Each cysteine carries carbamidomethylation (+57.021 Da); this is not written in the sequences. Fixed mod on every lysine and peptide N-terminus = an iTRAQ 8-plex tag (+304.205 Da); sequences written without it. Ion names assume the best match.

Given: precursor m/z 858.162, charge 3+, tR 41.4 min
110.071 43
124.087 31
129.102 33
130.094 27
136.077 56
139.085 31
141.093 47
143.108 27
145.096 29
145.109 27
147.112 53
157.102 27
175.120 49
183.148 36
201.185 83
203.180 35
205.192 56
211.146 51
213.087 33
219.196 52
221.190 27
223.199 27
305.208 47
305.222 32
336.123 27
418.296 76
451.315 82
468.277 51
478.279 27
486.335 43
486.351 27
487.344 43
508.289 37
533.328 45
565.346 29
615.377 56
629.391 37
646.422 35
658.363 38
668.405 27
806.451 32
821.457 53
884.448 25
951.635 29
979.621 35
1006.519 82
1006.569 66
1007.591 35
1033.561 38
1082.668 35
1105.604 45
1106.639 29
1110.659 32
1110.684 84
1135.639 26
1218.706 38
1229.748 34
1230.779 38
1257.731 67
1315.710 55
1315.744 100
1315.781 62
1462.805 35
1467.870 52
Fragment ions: y1 = 175.120, y4 = 486.335, y7 = 821.457, y9 = 1006.519, y10 = 1105.604, y11 = 1218.706, y12 = 1315.744, y12^2 = 658.363, y13 = 1462.805, b1 = 418.296, b3 = 979.621, b4 = 1110.684, b5 = 1257.731, b7 = 1467.870, a3 = 951.635, a5 = 1229.748, imm. Y = 136.077
Call: LKEMFPIVGQYGDVLVR
Certainty: confident, 99%
Formula: C105[13C]14H194N28[15N]2O30S; Explained intensity: 33%; Bonds covered: 10 of 16; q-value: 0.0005; Observed mass: 2571.464 Da; Stretches of unproven order: K2-E3, G9-Q10, Y11-D13, V14-V16

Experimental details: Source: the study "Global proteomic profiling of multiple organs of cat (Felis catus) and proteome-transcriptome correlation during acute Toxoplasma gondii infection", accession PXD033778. The sample is from Felis catus. The sample: time: 7 days post-infection. Protein digestion was performed with trypsin. Analysis was carried out on TripleTOF 5600.